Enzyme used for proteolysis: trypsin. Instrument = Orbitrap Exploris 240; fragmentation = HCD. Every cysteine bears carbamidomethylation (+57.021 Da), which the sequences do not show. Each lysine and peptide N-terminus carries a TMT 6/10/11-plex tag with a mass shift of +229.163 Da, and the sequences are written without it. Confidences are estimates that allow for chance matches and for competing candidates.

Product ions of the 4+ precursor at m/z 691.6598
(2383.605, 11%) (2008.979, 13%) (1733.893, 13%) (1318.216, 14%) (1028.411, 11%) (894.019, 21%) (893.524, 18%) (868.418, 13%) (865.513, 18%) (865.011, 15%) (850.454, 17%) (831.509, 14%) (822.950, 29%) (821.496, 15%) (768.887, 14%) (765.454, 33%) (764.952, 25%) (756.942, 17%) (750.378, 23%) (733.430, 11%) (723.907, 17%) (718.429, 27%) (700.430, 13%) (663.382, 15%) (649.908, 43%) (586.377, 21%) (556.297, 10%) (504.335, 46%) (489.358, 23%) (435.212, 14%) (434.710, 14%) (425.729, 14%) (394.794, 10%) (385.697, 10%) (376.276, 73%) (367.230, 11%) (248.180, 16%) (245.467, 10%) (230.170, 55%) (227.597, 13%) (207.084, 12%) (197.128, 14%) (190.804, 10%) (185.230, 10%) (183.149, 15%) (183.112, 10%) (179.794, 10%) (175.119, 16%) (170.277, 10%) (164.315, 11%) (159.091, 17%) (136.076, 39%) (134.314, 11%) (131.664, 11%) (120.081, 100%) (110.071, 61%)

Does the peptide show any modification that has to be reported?
No modifications to list.

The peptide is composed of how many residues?
It has 18 residues.

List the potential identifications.
#1 ELKDLLQTELSGFLDVQK, probability 99%

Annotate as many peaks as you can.
376.276 is y_1 | 504.335 is y_2 | 718.429 is y_4 | 831.509 is y_5 | 649.908 is b_7^2 | 700.430 is b_8^2 | 764.952 is b_9^2 | 821.496 is b_10^2 | 865.011 is b_11^2 | 893.524 is b_12^2 | 586.377 is y_3-NH3 | 120.081 is imm F | 230.170 is intact tag | 765.454 is b_9^2 isotope | 865.513 is b_11^2 isotope | 894.019 is b_12^2 isotope

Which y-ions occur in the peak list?
y1, y2, y4 and y5.

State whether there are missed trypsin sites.
1, located after K3.

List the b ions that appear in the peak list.
b7, b8, b9, b10, b11 and b12.

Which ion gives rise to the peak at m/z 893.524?
mz=893.524; ion=b_12^2; description=the first 12 residues (ELKDLLQTELSG), charge 2+